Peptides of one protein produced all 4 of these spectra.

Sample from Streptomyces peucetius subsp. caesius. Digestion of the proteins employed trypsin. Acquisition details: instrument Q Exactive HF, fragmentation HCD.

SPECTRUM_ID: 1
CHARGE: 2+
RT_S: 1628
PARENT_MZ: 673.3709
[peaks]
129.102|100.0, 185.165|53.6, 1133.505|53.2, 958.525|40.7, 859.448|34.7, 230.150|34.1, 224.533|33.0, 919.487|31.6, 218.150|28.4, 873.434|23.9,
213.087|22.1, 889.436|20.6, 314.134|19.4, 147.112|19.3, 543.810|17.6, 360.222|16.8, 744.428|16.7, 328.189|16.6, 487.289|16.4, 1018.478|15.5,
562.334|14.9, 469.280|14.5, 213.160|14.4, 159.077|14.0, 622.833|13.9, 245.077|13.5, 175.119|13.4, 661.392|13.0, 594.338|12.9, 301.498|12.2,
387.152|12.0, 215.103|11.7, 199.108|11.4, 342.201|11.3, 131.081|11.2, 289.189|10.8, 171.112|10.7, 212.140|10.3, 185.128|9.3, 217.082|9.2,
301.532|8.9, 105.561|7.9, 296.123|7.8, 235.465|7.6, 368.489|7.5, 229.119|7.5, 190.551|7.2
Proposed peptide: SATKVDAEAIAAAK
Confidence: very high, 99%
Peak identities: 129.10 y1-18; 131.08 a2; 147.11 y1; 159.08 b2; 218.15 y2; 289.19 y3; 328.19 y7-18^2+; 360.22 y4; 387.15 internal DAEA; 469.28 b5-18; 487.29 b5; 543.81 y11^2+; 594.34 y12^2+; 744.43 y8; 859.45 y9; 873.43 b9; 958.53 y10

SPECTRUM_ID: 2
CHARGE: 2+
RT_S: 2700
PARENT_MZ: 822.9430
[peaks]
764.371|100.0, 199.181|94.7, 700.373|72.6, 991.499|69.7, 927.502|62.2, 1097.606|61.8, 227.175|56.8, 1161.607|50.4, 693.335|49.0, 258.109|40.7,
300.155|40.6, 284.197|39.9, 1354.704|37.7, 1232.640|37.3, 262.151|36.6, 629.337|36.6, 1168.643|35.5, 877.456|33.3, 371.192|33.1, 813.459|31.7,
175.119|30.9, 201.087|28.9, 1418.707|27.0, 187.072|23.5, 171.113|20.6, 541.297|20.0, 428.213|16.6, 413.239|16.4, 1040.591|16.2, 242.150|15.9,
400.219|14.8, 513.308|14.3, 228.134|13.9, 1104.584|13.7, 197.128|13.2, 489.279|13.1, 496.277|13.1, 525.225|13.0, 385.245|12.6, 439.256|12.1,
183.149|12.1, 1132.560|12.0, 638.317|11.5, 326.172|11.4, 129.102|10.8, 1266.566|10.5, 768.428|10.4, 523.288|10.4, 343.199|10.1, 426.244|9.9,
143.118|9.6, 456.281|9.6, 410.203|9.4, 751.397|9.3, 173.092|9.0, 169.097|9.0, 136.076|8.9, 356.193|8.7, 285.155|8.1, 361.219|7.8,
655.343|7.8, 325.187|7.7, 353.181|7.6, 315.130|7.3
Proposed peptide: ILGEAGLNIAGM[+15.9949]QVSR
Confidence: very high, 99%
Peak identities: 143.12 internal LG-28; 171.11 internal LG; 173.09 internal EA-28; 175.12 y1; 187.07 internal GE; 199.18 a2; 201.09 internal EA; 227.18 b2; 228.13 internal LN; 242.15 internal AGL; 258.11 internal GEA; 262.15 y2; 284.20 b3; 285.16 internal GLN; 300.16 internal LGE; 315.13 internal GEAG; 356.19 internal AGLN; 361.22 y3; 371.19 internal LGEA; 385.25 a4; 413.24 b4; 489.28 y4; 523.29 b6-18; 541.30 b6; 629.34 y6-64; 693.34 y6; 700.37 y7-64; 751.40 b8-17; 764.37 y7; 768.43 b8; 813.46 y8-64; 877.46 y8; 927.50 y9-64; 991.50 y9; 1040.59 y10-64; 1097.61 y11-64; 1104.58 y10; 1161.61 y11; 1168.64 y12-64; 1232.64 y12; 1354.70 y14-64; 1418.71 y14

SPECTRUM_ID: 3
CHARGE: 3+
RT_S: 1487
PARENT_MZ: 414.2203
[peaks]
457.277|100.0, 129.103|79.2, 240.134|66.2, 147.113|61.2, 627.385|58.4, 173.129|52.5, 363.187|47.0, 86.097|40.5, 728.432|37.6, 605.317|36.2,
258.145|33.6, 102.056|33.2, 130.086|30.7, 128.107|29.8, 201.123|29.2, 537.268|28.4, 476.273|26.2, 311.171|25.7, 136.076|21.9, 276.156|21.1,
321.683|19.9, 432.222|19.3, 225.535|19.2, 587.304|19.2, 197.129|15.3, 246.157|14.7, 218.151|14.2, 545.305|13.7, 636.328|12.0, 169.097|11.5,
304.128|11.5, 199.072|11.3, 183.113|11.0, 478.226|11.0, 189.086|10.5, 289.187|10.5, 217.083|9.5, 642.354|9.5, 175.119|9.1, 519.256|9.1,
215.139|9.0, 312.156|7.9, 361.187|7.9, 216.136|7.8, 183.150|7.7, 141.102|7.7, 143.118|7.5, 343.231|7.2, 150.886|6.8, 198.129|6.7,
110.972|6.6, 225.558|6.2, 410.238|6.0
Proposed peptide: SKYTGVELSEK
Confidence: very high, 99%
Peak identities: 86.10 imm. L/I; 102.06 imm. E; 129.10 y1-18; 130.09 y1-17; 136.08 imm. Y; 147.11 y1; 216.14 b2; 258.15 y2-18; 276.16 y2; 361.19 b3-18; 363.19 y3; 476.27 y4; 519.26 b5-18; 537.27 b5; 587.30 y5-18; 605.32 y5
Probably co-isolated: VTGIPAAAK [z=2] - 201.12 b2; 218.15 y2; 289.19 y3; 457.28 y5; 627.39 y7; 728.43 y8

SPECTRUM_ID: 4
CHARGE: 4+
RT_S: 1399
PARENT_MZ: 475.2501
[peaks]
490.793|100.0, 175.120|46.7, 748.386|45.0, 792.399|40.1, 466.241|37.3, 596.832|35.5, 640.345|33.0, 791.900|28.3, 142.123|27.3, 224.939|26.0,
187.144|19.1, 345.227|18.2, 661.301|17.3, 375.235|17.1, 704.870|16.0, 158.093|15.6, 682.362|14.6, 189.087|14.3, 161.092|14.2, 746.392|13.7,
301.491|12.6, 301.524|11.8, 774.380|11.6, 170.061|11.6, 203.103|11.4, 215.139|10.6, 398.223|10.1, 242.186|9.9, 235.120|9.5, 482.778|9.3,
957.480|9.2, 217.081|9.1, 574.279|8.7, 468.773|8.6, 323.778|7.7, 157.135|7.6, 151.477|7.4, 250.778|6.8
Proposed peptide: LTTSSESPDHRNVVTVR
Confidence: very high, 99%
Peak identities: 158.09 y1-17; 161.09 internal TS-28; 175.12 y1; 187.14 a2; 189.09 internal TS; 203.10 internal TT; 215.14 b2; 217.08 internal SE; 375.24 y3; 398.22 y10^3+; 490.79 y8^2+; 596.83 y10^2+; 640.35 y11^2+; 704.87 y12^2+; 748.39 y13^2+; 791.90 y14^2+; 792.40 y14^2+ iso1

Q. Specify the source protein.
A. D-3-phosphoglycerate dehydrogenase (serA, A0ABY6IC59).

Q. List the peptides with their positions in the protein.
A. SATKVDAEAIAAAK (52-65), SKYTGVELSEK (133-143), LTTSSESPDHRNVVTVR (400-416), ILGEAGLNIAGMQVSR (474-489).

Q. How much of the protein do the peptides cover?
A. That is 58 of 530 residues, so 11%.